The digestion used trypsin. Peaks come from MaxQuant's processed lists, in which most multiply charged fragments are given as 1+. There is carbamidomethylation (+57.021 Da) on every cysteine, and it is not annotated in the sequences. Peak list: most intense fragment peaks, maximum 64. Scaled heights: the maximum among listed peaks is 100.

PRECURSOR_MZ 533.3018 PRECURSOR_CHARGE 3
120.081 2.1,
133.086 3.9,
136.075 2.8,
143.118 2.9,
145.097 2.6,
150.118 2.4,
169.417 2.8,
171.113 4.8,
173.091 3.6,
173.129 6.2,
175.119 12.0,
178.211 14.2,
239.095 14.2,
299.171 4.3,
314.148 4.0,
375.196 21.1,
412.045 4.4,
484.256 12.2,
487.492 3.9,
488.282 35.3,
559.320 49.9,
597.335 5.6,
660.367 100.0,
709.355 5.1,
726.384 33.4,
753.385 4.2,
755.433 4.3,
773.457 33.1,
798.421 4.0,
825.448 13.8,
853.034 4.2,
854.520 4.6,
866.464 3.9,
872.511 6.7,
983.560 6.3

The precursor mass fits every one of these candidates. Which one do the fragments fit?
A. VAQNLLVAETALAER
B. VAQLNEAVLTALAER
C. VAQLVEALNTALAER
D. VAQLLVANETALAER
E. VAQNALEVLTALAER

The peptide is VAQNALEVLTALAER (E). How many b and y ions match? 7 for A, 11 for B, 7 for C, 7 for D and 13 for E.

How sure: 99%
Fragment annotation: 143.12 is a2 | 145.10 is int TA-CO | 171.11 is b2 | 173.09 is int TA | 175.12 is y1 | 299.17 is b3 | 314.15 is int AQN | 375.20 is y3 | 484.26 is b5 | 488.28 is y4 | 559.32 is y5 | 597.34 is b6 | 660.37 is y6 | 709.36 is b7-NH3 | 726.38 is b7 | 755.43 is y7-H2O | 773.46 is y7 | 825.45 is b8 | 854.52 is y8-H2O | 872.51 is y8 | 983.56 is y9-H2O